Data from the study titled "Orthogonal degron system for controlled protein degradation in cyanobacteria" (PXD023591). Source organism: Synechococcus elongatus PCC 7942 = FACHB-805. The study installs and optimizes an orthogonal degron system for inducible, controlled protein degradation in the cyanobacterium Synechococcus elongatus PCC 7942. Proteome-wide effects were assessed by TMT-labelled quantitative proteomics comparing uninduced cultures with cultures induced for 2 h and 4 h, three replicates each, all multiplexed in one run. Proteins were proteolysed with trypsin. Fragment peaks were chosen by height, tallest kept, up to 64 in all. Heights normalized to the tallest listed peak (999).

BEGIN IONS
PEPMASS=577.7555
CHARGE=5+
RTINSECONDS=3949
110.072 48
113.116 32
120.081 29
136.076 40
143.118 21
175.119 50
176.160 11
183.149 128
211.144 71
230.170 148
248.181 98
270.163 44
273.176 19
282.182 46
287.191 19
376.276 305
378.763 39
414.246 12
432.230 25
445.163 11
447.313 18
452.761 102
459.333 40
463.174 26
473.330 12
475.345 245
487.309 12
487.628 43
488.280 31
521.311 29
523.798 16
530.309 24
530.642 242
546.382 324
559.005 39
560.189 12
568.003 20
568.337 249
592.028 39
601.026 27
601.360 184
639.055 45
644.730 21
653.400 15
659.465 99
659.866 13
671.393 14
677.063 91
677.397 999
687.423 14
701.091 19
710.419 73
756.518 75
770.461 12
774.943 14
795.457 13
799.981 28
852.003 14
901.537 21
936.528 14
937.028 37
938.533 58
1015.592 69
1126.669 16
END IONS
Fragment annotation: 183.15 = internal PL-CO, 211.14 = internal PL, 230.17 = tag ion, 282.18 = internal PLA, 376.28 = y1, 378.76 = y5 2+, 432.23 = b2, 452.76 = b4 2+, 475.35 = y2, 487.31 = internal K(tmt)E, 487.63 = b8 3+, 488.28 = b5 2+, 523.80 = b6 2+, 530.64 = b9 3+, 546.38 = y3, 568.34 = b10 3+, 601.36 = b11 3+, 639.06 = b12 3+, 659.47 = y4, 677.40 = b13 3+, 710.42 = b14 3+, 756.52 = y5, 795.46 = b9 2+, 852.00 = b10 2+, 901.54 = b11 2+, 1015.59 = b13 2+
Candidates:
  (tmt)-SDK(tmt)DAAGK(tmt)EIVIDVPLAVK(tmt) [99%]
PTMs: a TMT 6/10/11-plex tag on the N-terminus, a TMT 6/10/11-plex tag on K3, a TMT 6/10/11-plex tag on K8 and a TMT 6/10/11-plex tag on K19; Calculated mass: 2883.7456 Da; Error: -1.6 ppm; Intensity explained: 77%; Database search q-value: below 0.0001; Neutral mass: 2883.741 Da